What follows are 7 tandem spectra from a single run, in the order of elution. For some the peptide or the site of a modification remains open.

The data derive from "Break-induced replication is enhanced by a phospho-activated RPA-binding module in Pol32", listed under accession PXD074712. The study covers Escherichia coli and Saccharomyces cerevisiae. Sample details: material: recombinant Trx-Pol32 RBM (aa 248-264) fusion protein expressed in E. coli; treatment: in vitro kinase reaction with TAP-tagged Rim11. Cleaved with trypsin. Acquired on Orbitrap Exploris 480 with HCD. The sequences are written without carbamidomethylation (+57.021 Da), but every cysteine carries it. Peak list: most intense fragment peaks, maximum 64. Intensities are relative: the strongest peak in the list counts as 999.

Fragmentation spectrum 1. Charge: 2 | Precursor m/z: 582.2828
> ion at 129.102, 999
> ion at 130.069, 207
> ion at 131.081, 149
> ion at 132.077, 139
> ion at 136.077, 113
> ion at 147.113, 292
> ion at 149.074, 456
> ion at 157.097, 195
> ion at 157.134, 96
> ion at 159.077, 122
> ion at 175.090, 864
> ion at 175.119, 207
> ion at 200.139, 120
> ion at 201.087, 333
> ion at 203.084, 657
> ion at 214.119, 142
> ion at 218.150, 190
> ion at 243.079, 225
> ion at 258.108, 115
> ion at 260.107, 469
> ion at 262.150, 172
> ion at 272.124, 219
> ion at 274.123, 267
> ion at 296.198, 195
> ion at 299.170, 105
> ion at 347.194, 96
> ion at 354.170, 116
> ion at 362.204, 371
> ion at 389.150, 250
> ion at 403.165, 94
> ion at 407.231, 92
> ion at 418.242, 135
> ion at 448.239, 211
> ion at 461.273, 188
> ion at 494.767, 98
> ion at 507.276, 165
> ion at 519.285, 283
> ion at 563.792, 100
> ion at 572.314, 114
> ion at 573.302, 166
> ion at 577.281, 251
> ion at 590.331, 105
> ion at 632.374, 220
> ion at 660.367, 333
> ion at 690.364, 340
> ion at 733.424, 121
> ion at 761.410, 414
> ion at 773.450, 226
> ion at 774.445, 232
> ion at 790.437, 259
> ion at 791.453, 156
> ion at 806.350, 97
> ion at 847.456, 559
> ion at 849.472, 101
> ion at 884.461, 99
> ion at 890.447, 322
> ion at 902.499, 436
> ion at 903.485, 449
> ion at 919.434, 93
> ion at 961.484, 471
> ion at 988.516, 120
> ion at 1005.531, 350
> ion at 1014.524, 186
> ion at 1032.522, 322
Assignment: MAAEAIETEAK
Reliability: 99%
Competing matches: nothing close
Peak annotations:
> ion at 129.102, 999 = y1-H2O
> ion at 130.069, 207 = ?
> ion at 131.081, 149 = ?
> ion at 132.077, 139 = ?
> ion at 136.077, 113 = ?
> ion at 147.113, 292 = y1
> ion at 149.074, 456 = ?
> ion at 157.097, 195 = ?
> ion at 157.134, 96 = ?
> ion at 159.077, 122 = ?
> ion at 175.090, 864 = a2
> ion at 175.119, 207 = ?
> ion at 200.139, 120 = y2-H2O
> ion at 201.087, 333 = ?
> ion at 203.084, 657 = b2
> ion at 214.119, 142 = ?
> ion at 218.150, 190 = y2
> ion at 243.079, 225 = ?
> ion at 258.108, 115 = ?
> ion at 260.107, 469 = ?
> ion at 262.150, 172 = ?
> ion at 272.124, 219 = internal AAE
> ion at 274.123, 267 = b3
> ion at 296.198, 195 = ?
> ion at 299.170, 105 = ?
> ion at 347.194, 96 = y3
> ion at 354.170, 116 = ?
> ion at 362.204, 371 = ?
> ion at 389.150, 250 = ?
> ion at 403.165, 94 = b4
> ion at 407.231, 92 = ?
> ion at 418.242, 135 = ?
> ion at 448.239, 211 = y4
> ion at 461.273, 188 = ?
> ion at 494.767, 98 = ?
> ion at 507.276, 165 = ?
> ion at 519.285, 283 = ?
> ion at 563.792, 100 = ?
> ion at 572.314, 114 = ?
> ion at 573.302, 166 = ?
> ion at 577.281, 251 = y5
> ion at 590.331, 105 = ?
> ion at 632.374, 220 = ?
> ion at 660.367, 333 = ?
> ion at 690.364, 340 = y6
> ion at 733.424, 121 = ?
> ion at 761.410, 414 = y7
> ion at 773.450, 226 = ?
> ion at 774.445, 232 = ?
> ion at 790.437, 259 = ?
> ion at 791.453, 156 = ?
> ion at 806.350, 97 = ?
> ion at 847.456, 559 = ?
> ion at 849.472, 101 = ?
> ion at 884.461, 99 = ?
> ion at 890.447, 322 = y8
> ion at 902.499, 436 = ?
> ion at 903.485, 449 = ?
> ion at 919.434, 93 = ?
> ion at 961.484, 471 = y9
> ion at 988.516, 120 = ?
> ion at 1005.531, 350 = ?
> ion at 1014.524, 186 = y10-H2O
> ion at 1032.522, 322 = y10

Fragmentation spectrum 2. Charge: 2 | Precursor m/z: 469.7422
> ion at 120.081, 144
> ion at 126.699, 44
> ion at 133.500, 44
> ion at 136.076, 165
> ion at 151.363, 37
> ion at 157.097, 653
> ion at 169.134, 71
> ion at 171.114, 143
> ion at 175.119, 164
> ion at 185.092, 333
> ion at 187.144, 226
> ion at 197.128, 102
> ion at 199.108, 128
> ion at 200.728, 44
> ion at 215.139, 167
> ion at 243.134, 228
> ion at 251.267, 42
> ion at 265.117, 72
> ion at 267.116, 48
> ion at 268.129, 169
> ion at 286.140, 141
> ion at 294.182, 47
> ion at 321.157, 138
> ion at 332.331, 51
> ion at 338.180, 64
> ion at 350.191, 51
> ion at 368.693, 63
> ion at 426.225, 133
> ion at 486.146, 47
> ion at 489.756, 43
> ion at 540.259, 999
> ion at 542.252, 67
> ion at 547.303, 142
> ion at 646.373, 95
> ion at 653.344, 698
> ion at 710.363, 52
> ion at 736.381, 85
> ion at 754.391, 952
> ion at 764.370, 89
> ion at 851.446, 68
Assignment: SPTLAMYR
Reliability: 99%
Competing matches: nothing close
Peak annotations:
> ion at 120.081, 144 = ?
> ion at 126.699, 44 = ?
> ion at 133.500, 44 = ?
> ion at 136.076, 165 = imm(Y)
> ion at 151.363, 37 = ?
> ion at 157.097, 653 = a2
> ion at 169.134, 71 = ?
> ion at 171.114, 143 = internal PT-CO
> ion at 175.119, 164 = y1
> ion at 185.092, 333 = b2
> ion at 187.144, 226 = internal TL-CO
> ion at 197.128, 102 = internal TL-H2O
> ion at 199.108, 128 = internal PT
> ion at 200.728, 44 = ?
> ion at 215.139, 167 = internal TL
> ion at 243.134, 228 = ?
> ion at 251.267, 42 = ?
> ion at 265.117, 72 = ?
> ion at 267.116, 48 = ?
> ion at 268.129, 169 = b3-H2O
> ion at 286.140, 141 = b3
> ion at 294.182, 47 = ?
> ion at 321.157, 138 = y2-NH3
> ion at 332.331, 51 = ?
> ion at 338.180, 64 = y2
> ion at 350.191, 51 = ?
> ion at 368.693, 63 = y6-H2O^2
> ion at 426.225, 133 = y7^2
> ion at 486.146, 47 = ?
> ion at 489.756, 43 = ?
> ion at 540.259, 999 = y4
> ion at 542.252, 67 = ?
> ion at 547.303, 142 = ?
> ion at 646.373, 95 = ?
> ion at 653.344, 698 = y5
> ion at 710.363, 52 = ?
> ion at 736.381, 85 = y6-H2O
> ion at 754.391, 952 = y6
> ion at 764.370, 89 = b7
> ion at 851.446, 68 = y7

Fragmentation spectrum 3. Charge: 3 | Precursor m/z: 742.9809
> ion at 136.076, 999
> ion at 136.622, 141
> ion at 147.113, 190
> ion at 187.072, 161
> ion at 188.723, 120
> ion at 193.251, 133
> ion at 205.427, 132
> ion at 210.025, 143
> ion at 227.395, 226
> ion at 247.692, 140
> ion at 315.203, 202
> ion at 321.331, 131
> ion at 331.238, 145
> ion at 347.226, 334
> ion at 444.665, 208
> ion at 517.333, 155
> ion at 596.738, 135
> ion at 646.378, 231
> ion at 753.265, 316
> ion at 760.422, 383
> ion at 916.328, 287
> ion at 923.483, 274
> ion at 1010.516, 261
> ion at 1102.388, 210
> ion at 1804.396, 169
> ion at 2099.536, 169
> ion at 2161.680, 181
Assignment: MDGHT(-h2o)DNYGEDSYNEGLSLK
Reliability: 35%
Competing matches: MDGHTD(-h2o)NYGEDSYNEGLSLK, probability 25%; MD(-h2o)GHTDNYGEDSYNEGLSLK, probability 25%
These differ only in where the modification sits.
Peak annotations (first sequence):
> ion at 136.076, 999 = imm(Y)
> ion at 136.622, 141 = ?
> ion at 147.113, 190 = y1
> ion at 187.072, 161 = internal GE
> ion at 188.723, 120 = ?
> ion at 193.251, 133 = ?
> ion at 205.427, 132 = ?
> ion at 210.025, 143 = ?
> ion at 227.395, 226 = ?
> ion at 247.692, 140 = ?
> ion at 315.203, 202 = ?
> ion at 321.331, 131 = ?
> ion at 331.238, 145 = ?
> ion at 347.226, 334 = y3
> ion at 444.665, 208 = ?
> ion at 517.333, 155 = y5
> ion at 596.738, 135 = ?
> ion at 646.378, 231 = y6
> ion at 753.265, 316 = b7
> ion at 760.422, 383 = y7
> ion at 916.328, 287 = b8
> ion at 923.483, 274 = y8
> ion at 1010.516, 261 = y9
> ion at 1102.388, 210 = b10
> ion at 1804.396, 169 = ?
> ion at 2099.536, 169 = ?
> ion at 2161.680, 181 = ?

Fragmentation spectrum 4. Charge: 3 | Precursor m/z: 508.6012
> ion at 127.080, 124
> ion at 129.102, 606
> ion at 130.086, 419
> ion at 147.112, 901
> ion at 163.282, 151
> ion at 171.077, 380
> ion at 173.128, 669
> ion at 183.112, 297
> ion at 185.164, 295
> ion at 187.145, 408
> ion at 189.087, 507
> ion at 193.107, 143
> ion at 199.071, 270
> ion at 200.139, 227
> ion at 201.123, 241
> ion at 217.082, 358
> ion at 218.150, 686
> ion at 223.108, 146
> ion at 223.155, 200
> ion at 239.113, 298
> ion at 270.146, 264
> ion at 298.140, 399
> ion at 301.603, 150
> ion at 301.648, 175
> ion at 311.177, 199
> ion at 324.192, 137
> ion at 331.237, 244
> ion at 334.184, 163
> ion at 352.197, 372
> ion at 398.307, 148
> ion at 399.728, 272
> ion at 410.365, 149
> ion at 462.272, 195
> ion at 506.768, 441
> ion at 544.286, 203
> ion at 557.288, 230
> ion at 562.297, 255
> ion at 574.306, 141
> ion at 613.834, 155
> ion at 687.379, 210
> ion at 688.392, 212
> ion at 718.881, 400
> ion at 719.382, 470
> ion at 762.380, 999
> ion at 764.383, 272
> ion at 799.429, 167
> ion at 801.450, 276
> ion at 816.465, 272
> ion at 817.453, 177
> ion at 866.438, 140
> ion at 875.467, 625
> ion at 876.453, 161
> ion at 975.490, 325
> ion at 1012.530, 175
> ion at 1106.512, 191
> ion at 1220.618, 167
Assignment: SE(-h2o)VLTHIGNEMLAK
Reliability: 40%
Competing matches: S(-h2o)EVLTHIGNEMLAK, probability 15%
These differ only in where the modification sits.
Peak annotations (first sequence):
> ion at 127.080, 124 = ?
> ion at 129.102, 606 = y1-H2O
> ion at 130.086, 419 = y1-NH3
> ion at 147.112, 901 = y1
> ion at 163.282, 151 = ?
> ion at 171.077, 380 = a2
> ion at 173.128, 669 = ?
> ion at 183.112, 297 = ?
> ion at 185.164, 295 = ?
> ion at 187.145, 408 = ?
> ion at 189.087, 507 = ?
> ion at 193.107, 143 = ?
> ion at 199.071, 270 = b2
> ion at 200.139, 227 = y2-H2O
> ion at 201.123, 241 = y2-NH3
> ion at 217.082, 358 = ?
> ion at 218.150, 686 = y2
> ion at 223.108, 146 = ?
> ion at 223.155, 200 = ?
> ion at 239.113, 298 = internal TH
> ion at 270.146, 264 = a3
> ion at 298.140, 399 = b3
> ion at 301.603, 150 = ?
> ion at 301.648, 175 = ?
> ion at 311.177, 199 = ?
> ion at 324.192, 137 = internal E(-h2o)VL
> ion at 331.237, 244 = y3
> ion at 334.184, 163 = ?
> ion at 352.197, 372 = internal LTH
> ion at 398.307, 148 = ?
> ion at 399.728, 272 = ?
> ion at 410.365, 149 = ?
> ion at 462.272, 195 = y4
> ion at 506.768, 441 = y9^2
> ion at 544.286, 203 = ?
> ion at 557.288, 230 = y10^2
> ion at 562.297, 255 = ?
> ion at 574.306, 141 = ?
> ion at 613.834, 155 = y11^2
> ion at 687.379, 210 = ?
> ion at 688.392, 212 = ?
> ion at 718.881, 400 = y13^2
> ion at 719.382, 470 = y13^2 13C
> ion at 762.380, 999 = y7
> ion at 764.383, 272 = ?
> ion at 799.429, 167 = ?
> ion at 801.450, 276 = ?
> ion at 816.465, 272 = ?
> ion at 817.453, 177 = ?
> ion at 866.438, 140 = ?
> ion at 875.467, 625 = y8
> ion at 876.453, 161 = ?
> ion at 975.490, 325 = ?
> ion at 1012.530, 175 = y9
> ion at 1106.512, 191 = ?
> ion at 1220.618, 167 = ?

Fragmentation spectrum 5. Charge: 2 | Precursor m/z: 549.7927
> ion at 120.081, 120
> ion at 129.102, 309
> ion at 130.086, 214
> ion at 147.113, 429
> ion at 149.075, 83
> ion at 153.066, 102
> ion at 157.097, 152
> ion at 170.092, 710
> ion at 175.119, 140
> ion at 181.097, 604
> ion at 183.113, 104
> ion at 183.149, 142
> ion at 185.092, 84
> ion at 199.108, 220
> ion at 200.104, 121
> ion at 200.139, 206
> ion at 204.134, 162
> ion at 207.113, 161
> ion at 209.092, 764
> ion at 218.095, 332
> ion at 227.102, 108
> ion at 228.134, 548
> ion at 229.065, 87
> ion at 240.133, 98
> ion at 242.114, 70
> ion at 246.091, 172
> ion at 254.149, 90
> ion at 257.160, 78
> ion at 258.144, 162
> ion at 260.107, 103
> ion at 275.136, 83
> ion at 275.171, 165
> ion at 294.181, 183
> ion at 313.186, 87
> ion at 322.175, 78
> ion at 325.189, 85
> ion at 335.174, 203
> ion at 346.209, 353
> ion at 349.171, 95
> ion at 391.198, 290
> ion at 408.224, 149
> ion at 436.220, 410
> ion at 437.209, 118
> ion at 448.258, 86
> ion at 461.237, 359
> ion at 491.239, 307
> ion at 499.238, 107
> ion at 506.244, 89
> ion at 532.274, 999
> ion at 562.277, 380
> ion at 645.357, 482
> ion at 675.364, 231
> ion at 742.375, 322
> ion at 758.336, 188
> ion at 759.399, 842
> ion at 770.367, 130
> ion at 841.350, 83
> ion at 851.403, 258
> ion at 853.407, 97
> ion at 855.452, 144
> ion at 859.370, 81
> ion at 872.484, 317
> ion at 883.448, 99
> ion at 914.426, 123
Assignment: EPINLADAQK
Reliability: 99%
Competing matches: nothing close
Peak annotations:
> ion at 120.081, 120 = ?
> ion at 129.102, 309 = y1-H2O
> ion at 130.086, 214 = y1-NH3
> ion at 147.113, 429 = y1
> ion at 149.075, 83 = ?
> ion at 153.066, 102 = ?
> ion at 157.097, 152 = ?
> ion at 170.092, 710 = ?
> ion at 175.119, 140 = ?
> ion at 181.097, 604 = ?
> ion at 183.113, 104 = ?
> ion at 183.149, 142 = ?
> ion at 185.092, 84 = ?
> ion at 199.108, 220 = a2
> ion at 200.104, 121 = internal AQ
> ion at 200.139, 206 = internal IN-CO
> ion at 204.134, 162 = ?
> ion at 207.113, 161 = ?
> ion at 209.092, 764 = b2-H2O
> ion at 218.095, 332 = ?
> ion at 227.102, 108 = b2
> ion at 228.134, 548 = internal IN
> ion at 229.065, 87 = ?
> ion at 240.133, 98 = ?
> ion at 242.114, 70 = ?
> ion at 246.091, 172 = ?
> ion at 254.149, 90 = ?
> ion at 257.160, 78 = y2-H2O
> ion at 258.144, 162 = y2-NH3
> ion at 260.107, 103 = ?
> ion at 275.136, 83 = ?
> ion at 275.171, 165 = y2
> ion at 294.181, 183 = ?
> ion at 313.186, 87 = ?
> ion at 322.175, 78 = b3-H2O
> ion at 325.189, 85 = internal PIN
> ion at 335.174, 203 = ?
> ion at 346.209, 353 = y3
> ion at 349.171, 95 = ?
> ion at 391.198, 290 = ?
> ion at 408.224, 149 = ?
> ion at 436.220, 410 = b4-H2O
> ion at 437.209, 118 = ?
> ion at 448.258, 86 = ?
> ion at 461.237, 359 = y4
> ion at 491.239, 307 = ?
> ion at 499.238, 107 = ?
> ion at 506.244, 89 = ?
> ion at 532.274, 999 = y5
> ion at 562.277, 380 = ?
> ion at 645.357, 482 = y6
> ion at 675.364, 231 = ?
> ion at 742.375, 322 = y7-NH3
> ion at 758.336, 188 = ?
> ion at 759.399, 842 = y7
> ion at 770.367, 130 = ?
> ion at 841.350, 83 = ?
> ion at 851.403, 258 = ?
> ion at 853.407, 97 = ?
> ion at 855.452, 144 = y8-NH3
> ion at 859.370, 81 = ?
> ion at 872.484, 317 = y8
> ion at 883.448, 99 = ?
> ion at 914.426, 123 = ?

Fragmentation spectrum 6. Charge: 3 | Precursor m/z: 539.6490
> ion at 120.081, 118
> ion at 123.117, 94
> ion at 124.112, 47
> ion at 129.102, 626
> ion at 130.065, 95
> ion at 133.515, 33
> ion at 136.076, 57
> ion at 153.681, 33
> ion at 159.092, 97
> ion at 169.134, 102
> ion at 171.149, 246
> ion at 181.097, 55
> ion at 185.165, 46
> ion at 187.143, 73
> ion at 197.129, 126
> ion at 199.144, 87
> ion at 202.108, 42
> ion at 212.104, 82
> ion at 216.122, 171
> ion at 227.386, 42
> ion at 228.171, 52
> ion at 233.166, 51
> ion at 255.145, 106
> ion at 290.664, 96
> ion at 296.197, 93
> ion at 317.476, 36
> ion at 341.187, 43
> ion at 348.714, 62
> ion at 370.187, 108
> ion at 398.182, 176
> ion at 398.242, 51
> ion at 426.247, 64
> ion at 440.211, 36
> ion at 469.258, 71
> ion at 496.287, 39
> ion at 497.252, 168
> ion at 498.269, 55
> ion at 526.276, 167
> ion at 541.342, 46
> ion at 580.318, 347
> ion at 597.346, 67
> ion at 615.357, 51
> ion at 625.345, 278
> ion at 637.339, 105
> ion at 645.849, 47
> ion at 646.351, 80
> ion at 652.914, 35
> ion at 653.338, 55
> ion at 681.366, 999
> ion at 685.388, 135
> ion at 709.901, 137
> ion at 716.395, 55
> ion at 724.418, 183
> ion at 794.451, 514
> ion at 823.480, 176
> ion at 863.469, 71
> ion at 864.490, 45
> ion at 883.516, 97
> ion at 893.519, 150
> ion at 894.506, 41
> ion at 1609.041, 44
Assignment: VVKPGGWVITAT(-h2o)PGPR
Reliability: 85%
Competing matches: nothing close
Peak annotations:
> ion at 120.081, 118 = ?
> ion at 123.117, 94 = ?
> ion at 124.112, 47 = ?
> ion at 129.102, 626 = ?
> ion at 130.065, 95 = ?
> ion at 133.515, 33 = ?
> ion at 136.076, 57 = ?
> ion at 153.681, 33 = ?
> ion at 159.092, 97 = imm(W)
> ion at 169.134, 102 = ?
> ion at 171.149, 246 = a2
> ion at 181.097, 55 = internal T(-h2o)P
> ion at 185.165, 46 = ?
> ion at 187.143, 73 = ?
> ion at 197.129, 126 = ?
> ion at 199.144, 87 = b2
> ion at 202.108, 42 = ?
> ion at 212.104, 82 = internal PGG
> ion at 216.122, 171 = ?
> ion at 227.386, 42 = ?
> ion at 228.171, 52 = internal VK
> ion at 233.166, 51 = ?
> ion at 255.145, 106 = y5^2
> ion at 290.664, 96 = y6^2
> ion at 296.197, 93 = ?
> ion at 317.476, 36 = ?
> ion at 341.187, 43 = y7^2
> ion at 348.714, 62 = ?
> ion at 370.187, 108 = ?
> ion at 398.182, 176 = internal PGGW
> ion at 398.242, 51 = ?
> ion at 426.247, 64 = y4
> ion at 440.211, 36 = ?
> ion at 469.258, 71 = ?
> ion at 496.287, 39 = ?
> ion at 497.252, 168 = internal PGGWV
> ion at 498.269, 55 = ?
> ion at 526.276, 167 = ?
> ion at 541.342, 46 = ?
> ion at 580.318, 347 = y6
> ion at 597.346, 67 = ?
> ion at 615.357, 51 = ?
> ion at 625.345, 278 = ?
> ion at 637.339, 105 = y13-NH3^2
> ion at 645.849, 47 = y13^2
> ion at 646.351, 80 = ?
> ion at 652.914, 35 = ?
> ion at 653.338, 55 = ?
> ion at 681.366, 999 = y7
> ion at 685.388, 135 = ?
> ion at 709.901, 137 = y14^2
> ion at 716.395, 55 = ?
> ion at 724.418, 183 = b7
> ion at 794.451, 514 = y8
> ion at 823.480, 176 = b8
> ion at 863.469, 71 = ?
> ion at 864.490, 45 = ?
> ion at 883.516, 97 = ?
> ion at 893.519, 150 = y9
> ion at 894.506, 41 = ?
> ion at 1609.041, 44 = ?

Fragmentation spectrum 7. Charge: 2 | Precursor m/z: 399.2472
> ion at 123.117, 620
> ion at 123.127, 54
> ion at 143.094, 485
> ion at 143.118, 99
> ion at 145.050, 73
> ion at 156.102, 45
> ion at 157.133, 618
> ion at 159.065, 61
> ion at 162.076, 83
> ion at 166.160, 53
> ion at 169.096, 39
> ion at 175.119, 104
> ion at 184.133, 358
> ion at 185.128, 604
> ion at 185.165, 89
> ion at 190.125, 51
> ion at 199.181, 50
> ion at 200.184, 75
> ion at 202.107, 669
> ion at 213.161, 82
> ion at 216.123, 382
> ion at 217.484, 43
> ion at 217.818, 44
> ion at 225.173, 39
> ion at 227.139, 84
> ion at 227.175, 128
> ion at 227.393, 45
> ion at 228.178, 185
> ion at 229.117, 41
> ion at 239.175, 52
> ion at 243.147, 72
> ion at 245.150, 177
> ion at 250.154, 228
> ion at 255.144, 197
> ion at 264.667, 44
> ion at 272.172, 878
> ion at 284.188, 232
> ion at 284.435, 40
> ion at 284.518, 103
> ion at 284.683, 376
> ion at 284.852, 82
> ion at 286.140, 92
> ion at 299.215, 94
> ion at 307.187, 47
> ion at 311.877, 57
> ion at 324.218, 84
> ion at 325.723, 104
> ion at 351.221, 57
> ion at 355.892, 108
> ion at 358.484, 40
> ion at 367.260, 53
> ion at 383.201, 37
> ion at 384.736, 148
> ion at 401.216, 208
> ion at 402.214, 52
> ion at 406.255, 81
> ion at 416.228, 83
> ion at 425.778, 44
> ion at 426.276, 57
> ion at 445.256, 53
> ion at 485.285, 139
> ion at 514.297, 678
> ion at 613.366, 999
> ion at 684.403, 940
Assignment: IAVLEPR
Reliability: 99%
Competing matches: nothing close
Peak annotations:
> ion at 123.117, 620 = ?
> ion at 123.127, 54 = ?
> ion at 143.094, 485 = ?
> ion at 143.118, 99 = ?
> ion at 145.050, 73 = ?
> ion at 156.102, 45 = ?
> ion at 157.133, 618 = a2
> ion at 159.065, 61 = ?
> ion at 162.076, 83 = ?
> ion at 166.160, 53 = ?
> ion at 169.096, 39 = ?
> ion at 175.119, 104 = y1
> ion at 184.133, 358 = ?
> ion at 185.128, 604 = b2
> ion at 185.165, 89 = internal VL-CO
> ion at 190.125, 51 = ?
> ion at 199.181, 50 = ?
> ion at 200.184, 75 = ?
> ion at 202.107, 669 = ?
> ion at 213.161, 82 = internal VL
> ion at 216.123, 382 = ?
> ion at 217.484, 43 = ?
> ion at 217.818, 44 = ?
> ion at 225.173, 39 = ?
> ion at 227.139, 84 = ?
> ion at 227.175, 128 = ?
> ion at 227.393, 45 = ?
> ion at 228.178, 185 = ?
> ion at 229.117, 41 = ?
> ion at 239.175, 52 = ?
> ion at 243.147, 72 = ?
> ion at 245.150, 177 = ?
> ion at 250.154, 228 = ?
> ion at 255.144, 197 = y2-NH3
> ion at 264.667, 44 = ?
> ion at 272.172, 878 = y2
> ion at 284.188, 232 = ?
> ion at 284.435, 40 = ?
> ion at 284.518, 103 = ?
> ion at 284.683, 376 = ?
> ion at 284.852, 82 = ?
> ion at 286.140, 92 = ?
> ion at 299.215, 94 = ?
> ion at 307.187, 47 = y5^2
> ion at 311.877, 57 = ?
> ion at 324.218, 84 = ?
> ion at 325.723, 104 = ?
> ion at 351.221, 57 = ?
> ion at 355.892, 108 = ?
> ion at 358.484, 40 = ?
> ion at 367.260, 53 = ?
> ion at 383.201, 37 = y3-H2O
> ion at 384.736, 148 = ?
> ion at 401.216, 208 = y3
> ion at 402.214, 52 = ?
> ion at 406.255, 81 = ?
> ion at 416.228, 83 = ?
> ion at 425.778, 44 = ?
> ion at 426.276, 57 = ?
> ion at 445.256, 53 = ?
> ion at 485.285, 139 = ?
> ion at 514.297, 678 = y4
> ion at 613.366, 999 = y5
> ion at 684.403, 940 = y6